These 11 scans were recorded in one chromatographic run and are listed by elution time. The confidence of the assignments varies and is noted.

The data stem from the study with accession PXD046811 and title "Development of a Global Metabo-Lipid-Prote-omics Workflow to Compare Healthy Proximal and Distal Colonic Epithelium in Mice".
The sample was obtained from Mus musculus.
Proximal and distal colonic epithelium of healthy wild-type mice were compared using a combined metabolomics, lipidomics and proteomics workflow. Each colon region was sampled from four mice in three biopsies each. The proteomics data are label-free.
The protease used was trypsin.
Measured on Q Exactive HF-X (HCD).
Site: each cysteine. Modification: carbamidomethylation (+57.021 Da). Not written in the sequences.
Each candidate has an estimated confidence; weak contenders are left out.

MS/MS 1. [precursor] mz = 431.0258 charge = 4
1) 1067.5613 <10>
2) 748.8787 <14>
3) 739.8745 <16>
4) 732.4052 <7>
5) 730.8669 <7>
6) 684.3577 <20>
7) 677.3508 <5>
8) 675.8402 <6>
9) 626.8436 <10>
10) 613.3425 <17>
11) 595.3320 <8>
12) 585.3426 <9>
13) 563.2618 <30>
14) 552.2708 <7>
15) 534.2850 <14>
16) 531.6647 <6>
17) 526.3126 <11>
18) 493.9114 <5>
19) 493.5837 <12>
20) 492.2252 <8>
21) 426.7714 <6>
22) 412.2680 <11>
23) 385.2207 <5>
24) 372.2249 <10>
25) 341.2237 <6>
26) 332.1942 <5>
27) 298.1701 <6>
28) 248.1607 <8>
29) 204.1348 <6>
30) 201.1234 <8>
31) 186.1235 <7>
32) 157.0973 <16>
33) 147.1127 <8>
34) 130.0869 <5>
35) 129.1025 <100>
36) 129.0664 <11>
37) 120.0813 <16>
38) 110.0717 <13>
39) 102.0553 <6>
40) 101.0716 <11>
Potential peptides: {"KLTRPLVLKN[Deamidated]GKPAGK": "65%"}
Neutral mass: 1720.074 Da
Interpreted peaks:
1) 1067.5613 <10> n/a
2) 748.8787 <14> n/a
3) 739.8745 <16> n/a
4) 732.4052 <7> n/a
5) 730.8669 <7> n/a
6) 684.3577 <20> n/a
7) 677.3508 <5> n/a
8) 675.8402 <6> n/a
9) 626.8436 <10> n/a
10) 613.3425 <17> n/a
11) 595.3320 <8> n/a
12) 585.3426 <9> n/a
13) 563.2618 <30> n/a
14) 552.2708 <7> n/a
15) 534.2850 <14> n/a
16) 531.6647 <6> y15 3+
17) 526.3126 <11> n/a
18) 493.9114 <5> n/a
19) 493.5837 <12> n/a
20) 492.2252 <8> n/a
21) 426.7714 <6> prec-NH3 4+
22) 412.2680 <11> n/a
23) 385.2207 <5> n/a
24) 372.2249 <10> y4
25) 341.2237 <6> n/a
26) 332.1942 <5> n/a
27) 298.1701 <6> n/a
28) 248.1607 <8> n/a
29) 204.1348 <6> y2
30) 201.1234 <8> n/a
31) 186.1235 <7> y2-H2O
32) 157.0973 <16> n/a
33) 147.1127 <8> y1
34) 130.0869 <5> y1-NH3
35) 129.1025 <100> y1-H2O
36) 129.0664 <11> n/a
37) 120.0813 <16> n/a
38) 110.0717 <13> n/a
39) 102.0553 <6> n/a
40) 101.0716 <11> n/a

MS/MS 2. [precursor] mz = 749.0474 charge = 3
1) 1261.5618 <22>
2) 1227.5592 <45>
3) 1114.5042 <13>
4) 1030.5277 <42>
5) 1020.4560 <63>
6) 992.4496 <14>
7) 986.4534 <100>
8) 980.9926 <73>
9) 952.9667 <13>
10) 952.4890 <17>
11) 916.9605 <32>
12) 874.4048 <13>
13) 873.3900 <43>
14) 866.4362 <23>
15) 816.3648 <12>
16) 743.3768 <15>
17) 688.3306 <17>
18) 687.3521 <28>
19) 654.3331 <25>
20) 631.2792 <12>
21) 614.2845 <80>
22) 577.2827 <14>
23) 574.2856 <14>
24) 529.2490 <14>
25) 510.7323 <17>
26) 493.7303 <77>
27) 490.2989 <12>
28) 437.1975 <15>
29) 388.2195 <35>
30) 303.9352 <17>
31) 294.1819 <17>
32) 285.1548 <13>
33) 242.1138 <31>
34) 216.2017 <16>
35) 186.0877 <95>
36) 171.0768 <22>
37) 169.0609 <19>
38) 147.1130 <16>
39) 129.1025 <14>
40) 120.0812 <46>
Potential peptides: {"GQVGATGN[Deamidated]EKRPESQGSAPVFK": "55%", "GQVGATGNEKRPESQ[Deamidated]GSAPVFK": "30%"}
The doubt is over which residue is modified.
Neutral mass: 2244.120 Da
Interpreted peaks under the best match:
1) 1261.5618 <22> n/a
2) 1227.5592 <45> n/a
3) 1114.5042 <13> n/a
4) 1030.5277 <42> y20 2+
5) 1020.4560 <63> n/a
6) 992.4496 <14> n/a
7) 986.4534 <100> n/a
8) 980.9926 <73> y19 2+
9) 952.9667 <13> n/a
10) 952.4890 <17> y18 2+
11) 916.9605 <32> y17 2+
12) 874.4048 <13> n/a
13) 873.3900 <43> n/a
14) 866.4362 <23> y16 2+
15) 816.3648 <12> n/a
16) 743.3768 <15> prec-NH3 3+
17) 688.3306 <17> n/a
18) 687.3521 <28> y20 3+
19) 654.3331 <25> y19 3+
20) 631.2792 <12> n/a
21) 614.2845 <80> n/a
22) 577.2827 <14> n/a
23) 574.2856 <14> n/a
24) 529.2490 <14> n/a
25) 510.7323 <17> n/a
26) 493.7303 <77> n/a
27) 490.2989 <12> y4
28) 437.1975 <15> n/a
29) 388.2195 <35> n/a
30) 303.9352 <17> n/a
31) 294.1819 <17> y2
32) 285.1548 <13> b3
33) 242.1138 <31> n/a
34) 216.2017 <16> n/a
35) 186.0877 <95> b2
36) 171.0768 <22> n/a
37) 169.0609 <19> b2-NH3
38) 147.1130 <16> y1
39) 129.1025 <14> y1-H2O
40) 120.0812 <46> immonium F

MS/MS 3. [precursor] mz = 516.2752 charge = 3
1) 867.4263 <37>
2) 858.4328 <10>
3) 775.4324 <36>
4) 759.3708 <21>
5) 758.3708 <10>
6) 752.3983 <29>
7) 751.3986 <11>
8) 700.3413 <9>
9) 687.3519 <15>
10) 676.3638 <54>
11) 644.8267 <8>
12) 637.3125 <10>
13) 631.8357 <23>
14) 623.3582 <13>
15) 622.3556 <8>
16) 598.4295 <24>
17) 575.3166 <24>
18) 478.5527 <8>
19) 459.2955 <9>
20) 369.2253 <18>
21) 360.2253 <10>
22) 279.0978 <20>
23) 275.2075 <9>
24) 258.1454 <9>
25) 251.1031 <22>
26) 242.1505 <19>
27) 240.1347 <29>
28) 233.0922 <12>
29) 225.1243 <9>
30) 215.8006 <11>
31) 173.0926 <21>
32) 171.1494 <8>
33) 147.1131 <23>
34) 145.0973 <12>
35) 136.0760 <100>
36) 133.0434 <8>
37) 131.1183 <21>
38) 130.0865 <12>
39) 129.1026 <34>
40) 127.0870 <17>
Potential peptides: {"LQTCCDK[Carbamyl]PLLKK": "30%", "[Carbamyl]-LQTCCDKPLLKK": "5%"}
The doubt is over which residue is modified.
Neutral mass: 1545.804 Da
Interpreted peaks under the best match:
1) 867.4263 <37> n/a
2) 858.4328 <10> n/a
3) 775.4324 <36> n/a
4) 759.3708 <21> n/a
5) 758.3708 <10> n/a
6) 752.3983 <29> n/a
7) 751.3986 <11> n/a
8) 700.3413 <9> n/a
9) 687.3519 <15> n/a
10) 676.3638 <54> n/a
11) 644.8267 <8> y10-NH3 2+
12) 637.3125 <10> n/a
13) 631.8357 <23> n/a
14) 623.3582 <13> n/a
15) 622.3556 <8> n/a
16) 598.4295 <24> y5
17) 575.3166 <24> n/a
18) 478.5527 <8> n/a
19) 459.2955 <9> n/a
20) 369.2253 <18> n/a
21) 360.2253 <10> n/a
22) 279.0978 <20> n/a
23) 275.2075 <9> y2
24) 258.1454 <9> n/a
25) 251.1031 <22> n/a
26) 242.1505 <19> b2
27) 240.1347 <29> n/a
28) 233.0922 <12> n/a
29) 225.1243 <9> b2-NH3
30) 215.8006 <11> n/a
31) 173.0926 <21> n/a
32) 171.1494 <8> n/a
33) 147.1131 <23> y1
34) 145.0973 <12> n/a
35) 136.0760 <100> n/a
36) 133.0434 <8> immonium C(cam)
37) 131.1183 <21> n/a
38) 130.0865 <12> y1-NH3
39) 129.1026 <34> y1-H2O
40) 127.0870 <17> n/a

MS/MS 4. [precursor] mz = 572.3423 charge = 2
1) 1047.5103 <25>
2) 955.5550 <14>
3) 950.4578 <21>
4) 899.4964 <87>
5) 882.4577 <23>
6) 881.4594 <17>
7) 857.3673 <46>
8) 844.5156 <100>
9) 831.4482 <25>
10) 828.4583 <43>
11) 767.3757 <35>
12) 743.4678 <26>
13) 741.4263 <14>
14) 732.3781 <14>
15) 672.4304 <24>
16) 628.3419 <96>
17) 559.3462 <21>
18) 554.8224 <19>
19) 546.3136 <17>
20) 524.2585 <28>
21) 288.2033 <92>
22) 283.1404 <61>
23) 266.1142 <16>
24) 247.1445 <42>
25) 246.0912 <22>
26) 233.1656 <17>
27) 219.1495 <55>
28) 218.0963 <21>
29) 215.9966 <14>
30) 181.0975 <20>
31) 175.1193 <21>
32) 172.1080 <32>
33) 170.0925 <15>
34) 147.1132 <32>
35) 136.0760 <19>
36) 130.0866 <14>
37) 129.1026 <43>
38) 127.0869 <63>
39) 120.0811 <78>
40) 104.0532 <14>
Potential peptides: {"K[Carbamyl]QTALAELVK": "80%", "[Carbamyl]-KQTALAELVK": "10%"}
The doubt is over which residue is modified.
Neutral mass: 1142.670 Da
Interpreted peaks under the best match:
1) 1047.5103 <25> n/a
2) 955.5550 <14> y9-NH3
3) 950.4578 <21> n/a
4) 899.4964 <87> n/a
5) 882.4577 <23> n/a
6) 881.4594 <17> n/a
7) 857.3673 <46> n/a
8) 844.5156 <100> y8
9) 831.4482 <25> n/a
10) 828.4583 <43> n/a
11) 767.3757 <35> n/a
12) 743.4678 <26> y7
13) 741.4263 <14> n/a
14) 732.3781 <14> n/a
15) 672.4304 <24> y6
16) 628.3419 <96> n/a
17) 559.3462 <21> y5
18) 554.8224 <19> n/a
19) 546.3136 <17> n/a
20) 524.2585 <28> n/a
21) 288.2033 <92> n/a
22) 283.1404 <61> b2-NH3
23) 266.1142 <16> n/a
24) 247.1445 <42> n/a
25) 246.0912 <22> n/a
26) 233.1656 <17> n/a
27) 219.1495 <55> n/a
28) 218.0963 <21> n/a
29) 215.9966 <14> n/a
30) 181.0975 <20> n/a
31) 175.1193 <21> n/a
32) 172.1080 <32> n/a
33) 170.0925 <15> n/a
34) 147.1132 <32> y1
35) 136.0760 <19> n/a
36) 130.0866 <14> y1-NH3
37) 129.1026 <43> y1-H2O
38) 127.0869 <63> n/a
39) 120.0811 <78> n/a
40) 104.0532 <14> n/a

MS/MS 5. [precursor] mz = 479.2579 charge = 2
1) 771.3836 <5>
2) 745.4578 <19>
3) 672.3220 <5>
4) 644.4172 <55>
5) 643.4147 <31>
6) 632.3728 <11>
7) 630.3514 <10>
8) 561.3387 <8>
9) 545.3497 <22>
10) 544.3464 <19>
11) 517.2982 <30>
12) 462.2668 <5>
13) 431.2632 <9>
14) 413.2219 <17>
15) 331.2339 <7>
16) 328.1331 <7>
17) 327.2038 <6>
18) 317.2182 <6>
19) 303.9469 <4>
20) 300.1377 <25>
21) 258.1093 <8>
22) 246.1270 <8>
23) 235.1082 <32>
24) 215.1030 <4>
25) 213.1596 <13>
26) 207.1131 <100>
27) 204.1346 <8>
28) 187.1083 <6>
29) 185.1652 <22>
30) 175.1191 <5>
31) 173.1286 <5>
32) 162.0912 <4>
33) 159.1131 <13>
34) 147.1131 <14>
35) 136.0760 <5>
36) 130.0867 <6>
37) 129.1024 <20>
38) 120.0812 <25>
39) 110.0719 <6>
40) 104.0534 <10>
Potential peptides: {"MN[Ammonia-loss]VLADALK": "65%"}
Neutral mass: 956.501 Da
Interpreted peaks:
1) 771.3836 <5> n/a
2) 745.4578 <19> n/a
3) 672.3220 <5> n/a
4) 644.4172 <55> n/a
5) 643.4147 <31> n/a
6) 632.3728 <11> n/a
7) 630.3514 <10> n/a
8) 561.3387 <8> n/a
9) 545.3497 <22> n/a
10) 544.3464 <19> n/a
11) 517.2982 <30> y5
12) 462.2668 <5> n/a
13) 431.2632 <9> n/a
14) 413.2219 <17> n/a
15) 331.2339 <7> y3
16) 328.1331 <7> b3
17) 327.2038 <6> n/a
18) 317.2182 <6> n/a
19) 303.9469 <4> n/a
20) 300.1377 <25> a3
21) 258.1093 <8> n/a
22) 246.1270 <8> n/a
23) 235.1082 <32> n/a
24) 215.1030 <4> n/a
25) 213.1596 <13> n/a
26) 207.1131 <100> n/a
27) 204.1346 <8> n/a
28) 187.1083 <6> n/a
29) 185.1652 <22> n/a
30) 175.1191 <5> n/a
31) 173.1286 <5> n/a
32) 162.0912 <4> n/a
33) 159.1131 <13> n/a
34) 147.1131 <14> y1
35) 136.0760 <5> n/a
36) 130.0867 <6> y1-NH3
37) 129.1024 <20> y1-H2O
38) 120.0812 <25> n/a
39) 110.0719 <6> n/a
40) 104.0534 <10> immonium M

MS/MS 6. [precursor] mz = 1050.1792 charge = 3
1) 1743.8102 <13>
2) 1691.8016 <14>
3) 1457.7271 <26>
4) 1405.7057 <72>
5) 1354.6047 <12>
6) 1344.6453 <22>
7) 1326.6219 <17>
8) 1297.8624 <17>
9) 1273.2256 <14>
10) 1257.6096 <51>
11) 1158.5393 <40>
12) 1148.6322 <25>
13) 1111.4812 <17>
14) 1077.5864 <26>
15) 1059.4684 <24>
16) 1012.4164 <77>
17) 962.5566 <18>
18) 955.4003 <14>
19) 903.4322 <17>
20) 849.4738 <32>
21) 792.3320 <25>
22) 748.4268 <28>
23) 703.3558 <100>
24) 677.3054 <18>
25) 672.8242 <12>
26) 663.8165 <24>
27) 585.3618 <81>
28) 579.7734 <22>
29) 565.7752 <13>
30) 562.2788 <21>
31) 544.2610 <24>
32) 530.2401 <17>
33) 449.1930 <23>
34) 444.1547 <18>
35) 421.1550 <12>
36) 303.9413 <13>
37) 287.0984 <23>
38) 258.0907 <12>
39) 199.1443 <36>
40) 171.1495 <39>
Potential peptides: {"ASGSGLREGDEVVSIN[Deamidated]GNPCADLTYPEVIK": "60%", "ASGSGLREGDEVVSINGN[Deamidated]PCADLTYPEVIK": "25%"}
The doubt is over which residue is modified.
Neutral mass: 3147.516 Da
Interpreted peaks under the best match:
1) 1743.8102 <13> b18
2) 1691.8016 <14> y15
3) 1457.7271 <26> b15
4) 1405.7057 <72> y12
5) 1354.6047 <12> n/a
6) 1344.6453 <22> b14
7) 1326.6219 <17> b14-H2O
8) 1297.8624 <17> n/a
9) 1273.2256 <14> n/a
10) 1257.6096 <51> b13
11) 1158.5393 <40> b12
12) 1148.6322 <25> y10
13) 1111.4812 <17> n/a
14) 1077.5864 <26> y9
15) 1059.4684 <24> b11
16) 1012.4164 <77> n/a
17) 962.5566 <18> y8
18) 955.4003 <14> n/a
19) 903.4322 <17> n/a
20) 849.4738 <32> y7
21) 792.3320 <25> n/a
22) 748.4268 <28> y6
23) 703.3558 <100> y12 2+
24) 677.3054 <18> n/a
25) 672.8242 <12> b14 2+
26) 663.8165 <24> b14-H2O 2+
27) 585.3618 <81> y5
28) 579.7734 <22> b12 2+
29) 565.7752 <13> n/a
30) 562.2788 <21> n/a
31) 544.2610 <24> n/a
32) 530.2401 <17> b11 2+
33) 449.1930 <23> n/a
34) 444.1547 <18> int(PCAD)
35) 421.1550 <12> n/a
36) 303.9413 <13> n/a
37) 287.0984 <23> int(N[Deamidated]GN)
38) 258.0907 <12> int(PC)
39) 199.1443 <36> int(VV)
40) 171.1495 <39> int(VV-CO)

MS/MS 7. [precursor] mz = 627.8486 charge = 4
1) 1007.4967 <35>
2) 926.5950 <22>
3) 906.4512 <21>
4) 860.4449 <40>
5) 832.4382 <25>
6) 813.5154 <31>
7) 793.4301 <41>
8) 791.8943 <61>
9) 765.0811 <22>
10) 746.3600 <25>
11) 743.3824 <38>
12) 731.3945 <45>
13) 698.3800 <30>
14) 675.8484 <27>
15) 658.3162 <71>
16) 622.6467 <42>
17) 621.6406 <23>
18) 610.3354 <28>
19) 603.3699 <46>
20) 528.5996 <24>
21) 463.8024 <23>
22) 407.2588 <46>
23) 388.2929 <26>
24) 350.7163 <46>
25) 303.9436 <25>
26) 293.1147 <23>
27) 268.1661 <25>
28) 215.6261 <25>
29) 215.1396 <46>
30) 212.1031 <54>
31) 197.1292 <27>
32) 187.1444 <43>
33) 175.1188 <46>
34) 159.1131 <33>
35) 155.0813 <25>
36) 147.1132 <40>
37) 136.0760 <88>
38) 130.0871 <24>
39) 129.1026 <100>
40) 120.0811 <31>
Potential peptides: {"HRIPVPILPGLPMN[Deamidated]NHGNYIVR": "45%", "HRIPVPILPGLPMNNHGN[Deamidated]YIVR": "20%", "HRIPVPILPGLPMNN[Deamidated]HGNYIVR": "15%"}
The doubt is over which residue is modified.
Neutral mass: 2507.365 Da
Interpreted peaks under the best match:
1) 1007.4967 <35> n/a
2) 926.5950 <22> b8
3) 906.4512 <21> n/a
4) 860.4449 <40> n/a
5) 832.4382 <25> n/a
6) 813.5154 <31> b7
7) 793.4301 <41> n/a
8) 791.8943 <61> y14 2+
9) 765.0811 <22> n/a
10) 746.3600 <25> n/a
11) 743.3824 <38> n/a
12) 731.3945 <45> n/a
13) 698.3800 <30> n/a
14) 675.8484 <27> n/a
15) 658.3162 <71> y11 2+
16) 622.6467 <42> n/a
17) 621.6406 <23> n/a
18) 610.3354 <28> n/a
19) 603.3699 <46> b5
20) 528.5996 <24> n/a
21) 463.8024 <23> b8 2+
22) 407.2588 <46> b3
23) 388.2929 <26> n/a
24) 350.7163 <46> b6 2+
25) 303.9436 <25> n/a
26) 293.1147 <23> n/a
27) 268.1661 <25> int(LPG)
28) 215.6261 <25> n/a
29) 215.1396 <46> n/a
30) 212.1031 <54> n/a
31) 197.1292 <27> n/a
32) 187.1444 <43> n/a
33) 175.1188 <46> y1
34) 159.1131 <33> n/a
35) 155.0813 <25> n/a
36) 147.1132 <40> n/a
37) 136.0760 <88> immonium Y
38) 130.0871 <24> n/a
39) 129.1026 <100> n/a
40) 120.0811 <31> n/a

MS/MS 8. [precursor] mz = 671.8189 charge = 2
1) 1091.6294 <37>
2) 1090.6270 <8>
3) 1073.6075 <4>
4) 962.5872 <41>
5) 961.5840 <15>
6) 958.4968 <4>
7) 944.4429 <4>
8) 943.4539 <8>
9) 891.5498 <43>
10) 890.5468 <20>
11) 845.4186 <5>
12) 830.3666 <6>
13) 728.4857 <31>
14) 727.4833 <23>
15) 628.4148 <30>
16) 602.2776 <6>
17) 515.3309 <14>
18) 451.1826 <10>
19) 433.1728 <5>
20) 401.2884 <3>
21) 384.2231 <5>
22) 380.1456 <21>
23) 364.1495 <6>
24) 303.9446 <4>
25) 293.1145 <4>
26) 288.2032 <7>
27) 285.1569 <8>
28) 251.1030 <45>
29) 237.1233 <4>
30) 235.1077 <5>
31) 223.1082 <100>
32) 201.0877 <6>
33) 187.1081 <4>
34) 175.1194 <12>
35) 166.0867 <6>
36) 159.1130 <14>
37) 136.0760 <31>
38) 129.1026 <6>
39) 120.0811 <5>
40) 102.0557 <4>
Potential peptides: {"MIHGYPMIYAF": "85%"}
Neutral mass: 1341.623 Da
Interpreted peaks:
1) 1091.6294 <37> n/a
2) 1090.6270 <8> n/a
3) 1073.6075 <4> n/a
4) 962.5872 <41> n/a
5) 961.5840 <15> n/a
6) 958.4968 <4> n/a
7) 944.4429 <4> n/a
8) 943.4539 <8> b8
9) 891.5498 <43> n/a
10) 890.5468 <20> n/a
11) 845.4186 <5> n/a
12) 830.3666 <6> b7
13) 728.4857 <31> n/a
14) 727.4833 <23> n/a
15) 628.4148 <30> n/a
16) 602.2776 <6> b5
17) 515.3309 <14> n/a
18) 451.1826 <10> n/a
19) 433.1728 <5> n/a
20) 401.2884 <3> n/a
21) 384.2231 <5> n/a
22) 380.1456 <21> n/a
23) 364.1495 <6> n/a
24) 303.9446 <4> n/a
25) 293.1145 <4> n/a
26) 288.2032 <7> n/a
27) 285.1569 <8> n/a
28) 251.1030 <45> n/a
29) 237.1233 <4> y2
30) 235.1077 <5> n/a
31) 223.1082 <100> n/a
32) 201.0877 <6> n/a
33) 187.1081 <4> n/a
34) 175.1194 <12> n/a
35) 166.0867 <6> y1
36) 159.1130 <14> n/a
37) 136.0760 <31> immonium Y
38) 129.1026 <6> n/a
39) 120.0811 <5> immonium F
40) 102.0557 <4> n/a

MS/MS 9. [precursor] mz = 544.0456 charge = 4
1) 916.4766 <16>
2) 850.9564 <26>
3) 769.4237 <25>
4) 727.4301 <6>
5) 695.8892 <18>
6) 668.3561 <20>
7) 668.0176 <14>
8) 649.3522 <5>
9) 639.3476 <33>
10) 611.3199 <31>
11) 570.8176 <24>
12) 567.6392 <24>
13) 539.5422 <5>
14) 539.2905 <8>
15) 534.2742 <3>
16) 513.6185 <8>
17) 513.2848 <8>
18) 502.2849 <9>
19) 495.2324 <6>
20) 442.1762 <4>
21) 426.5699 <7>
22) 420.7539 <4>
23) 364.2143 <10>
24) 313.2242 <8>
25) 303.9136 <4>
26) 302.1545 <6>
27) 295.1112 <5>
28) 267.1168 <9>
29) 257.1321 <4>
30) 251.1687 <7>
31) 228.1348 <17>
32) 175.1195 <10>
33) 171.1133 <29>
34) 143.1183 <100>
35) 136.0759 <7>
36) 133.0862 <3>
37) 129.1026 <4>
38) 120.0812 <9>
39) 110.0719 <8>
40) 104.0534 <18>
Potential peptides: {"GLGLMYFIHHYLPEGLRR at M+1": "99%"}
Neutral mass: 2172.153 Da (M+1 peak)
Interpreted peaks:
1) 916.4766 <16> y14 2+
2) 850.9564 <26> y13 2+
3) 769.4237 <25> y12 2+
4) 727.4301 <6> n/a
5) 695.8892 <18> y11 2+
6) 668.3561 <20> y16 3+ iso1
7) 668.0176 <14> y16 3+
8) 649.3522 <5> n/a
9) 639.3476 <33> y10 2+
10) 611.3199 <31> y14 3+
11) 570.8176 <24> y9 2+
12) 567.6392 <24> y13 3+
13) 539.5422 <5> prec-NH3 4+
14) 539.2905 <8> prec-H2O 4+
15) 534.2742 <3> n/a
16) 513.6185 <8> y12 3+ iso1
17) 513.2848 <8> y12 3+
18) 502.2849 <9> y8 2+
19) 495.2324 <6> n/a
20) 442.1762 <4> n/a
21) 426.5699 <7> y10 3+
22) 420.7539 <4> y7 2+
23) 364.2143 <10> y6 2+
24) 313.2242 <8> n/a
25) 303.9136 <4> n/a
26) 302.1545 <6> int(GLM)
27) 295.1112 <5> int(MY)
28) 267.1168 <9> int(MY-CO)
29) 257.1321 <4> n/a
30) 251.1687 <7> y4 2+
31) 228.1348 <17> b3
32) 175.1195 <10> y1
33) 171.1133 <29> b2
34) 143.1183 <100> a2
35) 136.0759 <7> immonium Y
36) 133.0862 <3> n/a
37) 129.1026 <4> n/a
38) 120.0812 <9> immonium F
39) 110.0719 <8> immonium H
40) 104.0534 <18> immonium M

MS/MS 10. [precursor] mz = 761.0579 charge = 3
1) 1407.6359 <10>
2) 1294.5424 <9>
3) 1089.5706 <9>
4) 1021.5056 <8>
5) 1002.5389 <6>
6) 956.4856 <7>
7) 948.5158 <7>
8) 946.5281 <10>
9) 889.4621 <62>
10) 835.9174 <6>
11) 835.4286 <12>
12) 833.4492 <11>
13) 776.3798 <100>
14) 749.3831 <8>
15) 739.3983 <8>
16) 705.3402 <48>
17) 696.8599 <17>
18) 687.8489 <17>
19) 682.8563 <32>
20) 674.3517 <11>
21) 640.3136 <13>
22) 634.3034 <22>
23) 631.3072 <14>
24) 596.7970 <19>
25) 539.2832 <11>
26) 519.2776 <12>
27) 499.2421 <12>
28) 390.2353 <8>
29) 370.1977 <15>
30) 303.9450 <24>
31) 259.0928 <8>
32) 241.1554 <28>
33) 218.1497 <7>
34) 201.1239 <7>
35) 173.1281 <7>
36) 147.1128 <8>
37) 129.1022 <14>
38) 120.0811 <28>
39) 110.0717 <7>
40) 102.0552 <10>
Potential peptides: {"[Formyl]-VLEELHKAEDSLLAADETAAK": "90%"}
Neutral mass: 2280.152 Da
Interpreted peaks:
1) 1407.6359 <10> n/a
2) 1294.5424 <9> n/a
3) 1089.5706 <9> y11
4) 1021.5056 <8> n/a
5) 1002.5389 <6> y10
6) 956.4856 <7> y18 2+
7) 948.5158 <7> b8
8) 946.5281 <10> n/a
9) 889.4621 <62> y9
10) 835.9174 <6> n/a
11) 835.4286 <12> y16 2+
12) 833.4492 <11> n/a
13) 776.3798 <100> y8
14) 749.3831 <8> b6
15) 739.3983 <8> n/a
16) 705.3402 <48> y7
17) 696.8599 <17> b12 2+
18) 687.8489 <17> b12-H2O 2+
19) 682.8563 <32> n/a
20) 674.3517 <11> n/a
21) 640.3136 <13> b11 2+
22) 634.3034 <22> y6
23) 631.3072 <14> b11-H2O 2+
24) 596.7970 <19> b10 2+
25) 539.2832 <11> b9 2+
26) 519.2776 <12> y5
27) 499.2421 <12> b4
28) 390.2353 <8> y4
29) 370.1977 <15> b3
30) 303.9450 <24> n/a
31) 259.0928 <8> int(EE)
32) 241.1554 <28> b2
33) 218.1497 <7> y2
34) 201.1239 <7> y2-NH3
35) 173.1281 <7> n/a
36) 147.1128 <8> y1
37) 129.1022 <14> y1-H2O
38) 120.0811 <28> n/a
39) 110.0717 <7> immonium H
40) 102.0552 <10> immonium E

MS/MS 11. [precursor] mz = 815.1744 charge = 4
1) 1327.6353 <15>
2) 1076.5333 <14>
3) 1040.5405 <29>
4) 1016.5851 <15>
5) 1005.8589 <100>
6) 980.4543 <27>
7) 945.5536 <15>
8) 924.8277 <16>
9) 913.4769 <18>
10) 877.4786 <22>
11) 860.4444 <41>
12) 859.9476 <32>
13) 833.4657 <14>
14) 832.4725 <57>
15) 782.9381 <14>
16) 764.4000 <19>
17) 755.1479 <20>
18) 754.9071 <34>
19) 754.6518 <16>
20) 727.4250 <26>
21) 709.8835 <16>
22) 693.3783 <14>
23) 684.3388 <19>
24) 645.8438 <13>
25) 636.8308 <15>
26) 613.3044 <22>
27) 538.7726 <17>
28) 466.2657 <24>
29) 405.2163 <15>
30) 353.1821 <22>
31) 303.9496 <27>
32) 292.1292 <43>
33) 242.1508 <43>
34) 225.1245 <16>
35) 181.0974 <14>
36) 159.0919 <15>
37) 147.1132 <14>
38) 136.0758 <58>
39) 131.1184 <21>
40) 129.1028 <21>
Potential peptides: {"GKTYPFRGAFPPVWNPLAYLDYNNLWR at M+2": "35%"}
Neutral mass: 3256.668 Da (M+2 peak)
Interpreted peaks:
1) 1327.6353 <15> y10
2) 1076.5333 <14> y8-NH3
3) 1040.5405 <29> n/a
4) 1016.5851 <15> n/a
5) 1005.8589 <100> n/a
6) 980.4543 <27> y7
7) 945.5536 <15> n/a
8) 924.8277 <16> n/a
9) 913.4769 <18> n/a
10) 877.4786 <22> n/a
11) 860.4444 <41> b15 2+ iso1
12) 859.9476 <32> b15 2+
13) 833.4657 <14> n/a
14) 832.4725 <57> n/a
15) 782.9381 <14> n/a
16) 764.4000 <19> n/a
17) 755.1479 <20> n/a
18) 754.9071 <34> n/a
19) 754.6518 <16> n/a
20) 727.4250 <26> n/a
21) 709.8835 <16> b13 2+
22) 693.3783 <14> n/a
23) 684.3388 <19> n/a
24) 645.8438 <13> n/a
25) 636.8308 <15> n/a
26) 613.3044 <22> n/a
27) 538.7726 <17> n/a
28) 466.2657 <24> n/a
29) 405.2163 <15> n/a
30) 353.1821 <22> n/a
31) 303.9496 <27> n/a
32) 292.1292 <43> n/a
33) 242.1508 <43> n/a
34) 225.1245 <16> n/a
35) 181.0974 <14> n/a
36) 159.0919 <15> immonium W
37) 147.1132 <14> n/a
38) 136.0758 <58> immonium Y
39) 131.1184 <21> n/a
40) 129.1028 <21> n/a